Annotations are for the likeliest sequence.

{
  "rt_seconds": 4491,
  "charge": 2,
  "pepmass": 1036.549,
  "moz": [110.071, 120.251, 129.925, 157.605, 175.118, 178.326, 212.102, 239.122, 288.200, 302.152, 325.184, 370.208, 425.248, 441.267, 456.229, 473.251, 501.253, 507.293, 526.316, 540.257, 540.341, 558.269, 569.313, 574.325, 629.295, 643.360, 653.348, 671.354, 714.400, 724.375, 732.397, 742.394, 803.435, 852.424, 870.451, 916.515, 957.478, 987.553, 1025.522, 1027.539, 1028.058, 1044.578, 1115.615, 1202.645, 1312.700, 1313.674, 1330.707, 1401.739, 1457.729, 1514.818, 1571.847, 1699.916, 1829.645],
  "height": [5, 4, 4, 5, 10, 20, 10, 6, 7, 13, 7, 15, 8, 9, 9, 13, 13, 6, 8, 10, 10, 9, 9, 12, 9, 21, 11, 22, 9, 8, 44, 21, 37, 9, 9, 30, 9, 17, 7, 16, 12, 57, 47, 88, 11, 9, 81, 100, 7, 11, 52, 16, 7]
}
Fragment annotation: 175.118 = y1 +R, 288.200 = y2 +L, 574.325 = y5 +ANT, 732.397 = y7 +GT, 803.435 = y8 +A, 916.515 = y9 +L, 987.553 = y10 +A, 1044.578 = y11 +G, 1115.615 = y12 +A, 1202.645 = y13 +S, 1330.707 = y14 +Q, 1401.739 = y15 +A, 1514.818 = y16 +L, 1571.847 = y17 +G, 1699.916 = y19 +GA, 302.152 = b3 +MGL, 501.253 = b6 +AGA, 558.269 = b7 +G, 671.354 = b8 +L, 742.394 = b9 +A, 870.451 = b10 +Q, 957.478 = b11 +S, 1312.700 = y14-18, 1313.674 = y14-17, 540.257 = b7-18, 653.348 = b8-18, 724.375 = b9-18, 473.251 = a6, 643.360 = a8, 1027.539 = parent-18^2+, 370.208 = internal-GLAQ
Best candidate: MGLAGAGLAQSAGALAGTANTLR
P(correct): 0.99
Modifications: none; Elemental formula: C86H150N28O29S; Share of listed intensity explained: 82%; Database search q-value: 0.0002; Order taken from the database: M1-L3, G5-A6, G17-T18, A19-T21

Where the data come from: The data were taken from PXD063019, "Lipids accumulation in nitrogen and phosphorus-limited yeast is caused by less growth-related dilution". The study covers Yarrowia lipolytica and Rhodotorula toruloides. Sample details: strain: IFO0880; material: cells; method: label-free data-dependent acquisition, Orbitrap Fusion Lumos. Proteins were cut into peptides with trypsin. Fragmentation type: HCD.